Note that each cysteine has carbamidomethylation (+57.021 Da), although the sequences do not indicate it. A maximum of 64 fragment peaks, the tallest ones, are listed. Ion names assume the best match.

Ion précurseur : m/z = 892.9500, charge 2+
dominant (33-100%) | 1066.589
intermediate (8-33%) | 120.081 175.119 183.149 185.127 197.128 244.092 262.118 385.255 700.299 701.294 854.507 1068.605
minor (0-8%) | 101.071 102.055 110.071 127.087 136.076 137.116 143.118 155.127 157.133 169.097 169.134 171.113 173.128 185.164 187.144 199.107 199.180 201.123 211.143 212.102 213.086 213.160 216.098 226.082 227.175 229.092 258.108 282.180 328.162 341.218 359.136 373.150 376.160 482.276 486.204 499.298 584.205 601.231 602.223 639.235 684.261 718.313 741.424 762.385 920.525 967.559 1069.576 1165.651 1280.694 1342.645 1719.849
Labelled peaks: 175.12: y(1), 385.26: y(3), 499.30: y(4), 741.42: y(6), 854.51: y(7), 1066.59: y(9), 1165.65: y(10), 244.09: b(2), 718.31: b(6), 482.28: y(4)-NH3, 226.08: b(2)-H2O, 373.15: b(3)-H2O, 601.23: b(5)-H2O, 602.22: b(5)-NH3, 700.30: b(6)-H2O, 701.29: b(6)-NH3, 102.06: a(1), 216.10: a(2), 169.13: VP-CO internal, 183.15: PI-CO internal, 197.13: VP internal, 211.14: PI internal, 212.10: NP internal, 213.09: PD internal, 229.09: NN internal, 262.12: NF internal, 328.16: NNV internal, 376.16: NFN internal, 120.08: F immonium
Proposed peptide: ENFNNVPDLELNPIR isolated at M+1 (confidence 90%)
Calculated monoisotopic mass: 1782.8901 Da
Backbone bonds with an ion: 8 of 14
From protein: Calcineurin B homologous protein 3 (TESC, Q96BS2)
Protein's organism: Homo sapiens
Measured neutral mass: 1783.885 Da (M+1 peak)

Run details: Source organism: Homo sapiens. Recorded for this sample: material: formalin-fixed paraffin-embedded tumor tissue; clinical group: diffuse large B-cell lymphoma; mixed: patient tumor and super-SILAC cell line standard; extract: tryptic peptides, strong anion exchange fractionation. Digestion of the proteins employed trypsin. The spectra were recorded with HCD fragmentation.